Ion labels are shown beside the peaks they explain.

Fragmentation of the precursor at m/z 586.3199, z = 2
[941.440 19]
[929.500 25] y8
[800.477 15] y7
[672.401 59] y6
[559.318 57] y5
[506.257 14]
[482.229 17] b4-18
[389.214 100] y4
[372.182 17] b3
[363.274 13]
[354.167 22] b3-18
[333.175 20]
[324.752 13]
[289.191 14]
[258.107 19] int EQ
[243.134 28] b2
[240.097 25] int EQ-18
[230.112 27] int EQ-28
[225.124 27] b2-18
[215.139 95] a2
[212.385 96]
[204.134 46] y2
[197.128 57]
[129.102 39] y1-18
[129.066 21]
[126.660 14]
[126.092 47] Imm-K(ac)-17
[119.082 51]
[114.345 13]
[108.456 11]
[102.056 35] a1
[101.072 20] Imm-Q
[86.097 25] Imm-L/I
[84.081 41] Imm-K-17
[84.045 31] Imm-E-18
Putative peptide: ELEQLK(ac)GQGK
Assignment confidence: high
Modified residues: acetylation on K6
Molecular formula: C50H86N14O18
Calculated monoisotopic mass: 1170.6245 Da
Precursor error: +0.7 ppm
Share of listed intensity explained: 70%
Cleavages seen: 6 of 9
Order not shown by the fragments: E1-L2, G7-Q8, G9-K10

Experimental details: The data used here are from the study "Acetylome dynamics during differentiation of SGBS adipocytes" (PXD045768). The sample originates from Homo sapiens. Recorded for this sample: strain: SGBS; material: differentiating adipocytes (cells); treatment: adipogenic differentiation; extract: acetyl-lysine immunoaffinity enriched peptides. Proteins were subjected to digestion with trypsin. Instrument for these spectra: Q Exactive HF.